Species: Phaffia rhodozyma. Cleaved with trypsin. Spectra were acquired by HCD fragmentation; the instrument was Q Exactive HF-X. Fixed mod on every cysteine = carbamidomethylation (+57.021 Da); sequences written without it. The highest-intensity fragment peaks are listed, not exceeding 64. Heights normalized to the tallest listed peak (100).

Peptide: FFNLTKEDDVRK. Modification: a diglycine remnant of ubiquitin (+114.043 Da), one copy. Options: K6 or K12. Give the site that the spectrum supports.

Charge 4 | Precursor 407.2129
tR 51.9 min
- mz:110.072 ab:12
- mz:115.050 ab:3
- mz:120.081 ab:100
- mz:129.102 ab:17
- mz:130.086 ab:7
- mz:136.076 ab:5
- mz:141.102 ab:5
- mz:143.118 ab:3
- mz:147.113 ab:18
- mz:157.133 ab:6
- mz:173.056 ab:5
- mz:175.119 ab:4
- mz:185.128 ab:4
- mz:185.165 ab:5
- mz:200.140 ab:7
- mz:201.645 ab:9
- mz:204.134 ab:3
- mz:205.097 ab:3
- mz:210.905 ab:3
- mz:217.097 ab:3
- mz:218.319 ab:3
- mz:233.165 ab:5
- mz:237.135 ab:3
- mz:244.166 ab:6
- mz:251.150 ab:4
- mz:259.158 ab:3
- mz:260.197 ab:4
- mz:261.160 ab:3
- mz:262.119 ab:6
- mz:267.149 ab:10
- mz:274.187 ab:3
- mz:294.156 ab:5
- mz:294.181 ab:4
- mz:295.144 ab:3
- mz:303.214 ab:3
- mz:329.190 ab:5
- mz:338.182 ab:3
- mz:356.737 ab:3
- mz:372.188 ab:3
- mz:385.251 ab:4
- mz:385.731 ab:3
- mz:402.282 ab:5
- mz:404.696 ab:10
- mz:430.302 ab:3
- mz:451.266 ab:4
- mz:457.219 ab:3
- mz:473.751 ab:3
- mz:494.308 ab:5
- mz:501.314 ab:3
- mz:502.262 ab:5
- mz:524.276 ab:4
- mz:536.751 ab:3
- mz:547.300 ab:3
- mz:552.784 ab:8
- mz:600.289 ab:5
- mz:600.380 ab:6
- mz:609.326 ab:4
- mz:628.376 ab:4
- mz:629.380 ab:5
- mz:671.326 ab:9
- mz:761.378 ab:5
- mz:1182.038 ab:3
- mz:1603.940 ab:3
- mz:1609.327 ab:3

The modification resides on K6; written in full, FFNLTK(gg)EDDVRK. There is a fit between y(1) at 147.113, y(3)++ at 201.645 and y(3) at 402.282 and K6, and none between y(1) at 147.113, y(3)++ at 201.645 and y(3) at 402.282 and K12.

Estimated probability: 99%
Assigned peaks: immonium F at 120.08 | y(1)-H2O at 129.10 | y(1)-NH3 at 130.09 | y(1) at 147.11 | y(3)++ at 201.65 | y(4)++ at 259.16 | int. FN at 262.12 | a(2) at 267.15 | b(2) at 295.14 | y(2) at 303.21 | y(6)-H2O++ at 372.19 | y(3)-NH3 at 385.25 | y(3) at 402.28 | y(7)++ at 502.26 | y(8)++ at 552.78 | y(9)++ at 609.33 | y(6) at 761.38